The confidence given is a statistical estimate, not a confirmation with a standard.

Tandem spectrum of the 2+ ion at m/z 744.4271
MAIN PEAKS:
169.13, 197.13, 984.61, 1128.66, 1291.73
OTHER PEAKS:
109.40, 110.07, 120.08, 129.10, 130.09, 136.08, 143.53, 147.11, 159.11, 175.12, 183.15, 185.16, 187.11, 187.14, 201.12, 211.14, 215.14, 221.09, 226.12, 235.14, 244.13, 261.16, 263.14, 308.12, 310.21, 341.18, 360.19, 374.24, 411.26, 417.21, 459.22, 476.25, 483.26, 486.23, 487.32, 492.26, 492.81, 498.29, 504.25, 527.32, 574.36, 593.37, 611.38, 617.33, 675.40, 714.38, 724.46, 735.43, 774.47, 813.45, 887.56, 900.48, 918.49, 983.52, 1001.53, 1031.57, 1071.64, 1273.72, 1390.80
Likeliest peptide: PVYGSPLVTSLINK [high, 99%]
PTMs: none
Theoretical neutral mass: 1486.8395 Da
Matched intensity: 88%
Bonds covered: 13 of 13
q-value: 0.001
Precursor neutral mass: 1486.840 Da
Termini: one end was not made by the enzyme
Fragment annotation: 129.10 [y1-18] | 130.09 [y1-17] | 136.08 [immonium Y] | 147.11 [y1] | 169.13 [a2] | 183.15 [PL-28 internal] | 197.13 [b2] | 201.12 [VT internal] | 211.14 [PL internal] | 221.09 [YG internal] | 235.14 [VY-28 internal] | 244.13 [y2-17] | 261.16 [y2] | 263.14 [VY internal] | 308.12 [YGS internal] | 310.21 [PLV internal] | 360.19 [b3] | 374.24 [y3] | 411.26 [PLVT internal] | 417.21 [b4] | 476.25 [a5] | 486.23 [b5-18] | 487.32 [y4] | 492.81 [y9^2] | 498.29 [PLVTS internal] | 504.25 [b5] | 527.32 [y10-18^2] | 574.36 [y5] | 611.38 [PLVTSL internal] | 675.40 [y6] | 714.38 [b7] | 735.43 [prec-18^2] | 774.47 [y7] | 813.45 [b8] | 887.56 [y8] | 983.52 [b10-18] | 984.61 [y9] | 1001.53 [b10] | 1071.64 [y10] | 1128.66 [y11] | 1273.72 [y12-18] | 1291.73 [y12] | 1390.80 [y13]

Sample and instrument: Digestion of the proteins employed trypsin. The instrument was Orbitrap Exploris 480, and the fragmentation method was HCD.